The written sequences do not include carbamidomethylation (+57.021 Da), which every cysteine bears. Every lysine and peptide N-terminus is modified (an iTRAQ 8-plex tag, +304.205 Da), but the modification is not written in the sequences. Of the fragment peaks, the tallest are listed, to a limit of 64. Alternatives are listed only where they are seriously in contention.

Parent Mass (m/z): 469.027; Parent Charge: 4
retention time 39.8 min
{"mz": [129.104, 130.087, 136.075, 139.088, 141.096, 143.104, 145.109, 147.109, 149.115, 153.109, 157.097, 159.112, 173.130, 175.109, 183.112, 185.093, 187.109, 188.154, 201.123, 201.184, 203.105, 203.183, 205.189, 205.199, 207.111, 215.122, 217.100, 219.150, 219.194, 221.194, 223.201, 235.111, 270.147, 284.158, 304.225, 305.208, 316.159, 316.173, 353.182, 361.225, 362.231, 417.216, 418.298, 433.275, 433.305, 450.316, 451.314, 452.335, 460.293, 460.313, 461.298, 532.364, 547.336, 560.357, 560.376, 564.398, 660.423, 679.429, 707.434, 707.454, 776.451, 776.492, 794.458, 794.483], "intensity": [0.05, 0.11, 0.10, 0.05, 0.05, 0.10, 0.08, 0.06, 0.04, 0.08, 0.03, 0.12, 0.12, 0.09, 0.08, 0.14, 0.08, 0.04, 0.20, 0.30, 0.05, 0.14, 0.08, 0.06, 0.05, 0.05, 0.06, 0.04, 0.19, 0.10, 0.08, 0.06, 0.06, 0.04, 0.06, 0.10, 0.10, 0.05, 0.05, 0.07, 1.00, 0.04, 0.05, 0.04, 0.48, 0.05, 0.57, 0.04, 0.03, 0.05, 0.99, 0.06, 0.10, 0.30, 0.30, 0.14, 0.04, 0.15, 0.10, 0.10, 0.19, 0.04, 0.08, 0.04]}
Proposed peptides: {"GVVFSVTTVDLK": "probable, 90%"}
Chemical formula: C72[13C]14H145N19[15N]2O24
Intensity explained: 49%
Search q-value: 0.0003
From protein: Chloride intracellular channel protein (CLIC4, A0ABI8AD37)
Precursor neutral mass: 1872.079 Da
Residues the ladder does not order: V3-F4, V6-V9
Peak assignments: b1 (362.231) | b2 (461.298) | y1 (451.314) | a2 (433.305) | internal VT (201.123) | b5-H2O (776.451) | y3 (679.429) | y2 (564.398) | b4 (707.434) | tag ion (305.208) | internal VT-H2O (183.112) | b5 (794.458) | a3 (532.364)

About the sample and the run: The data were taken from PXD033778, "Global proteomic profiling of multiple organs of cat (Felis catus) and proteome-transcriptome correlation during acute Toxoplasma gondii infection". The specimen is from Felis catus. Sample details: time: 7 days post-infection. The protease here was trypsin. The instrument used was TripleTOF 5600.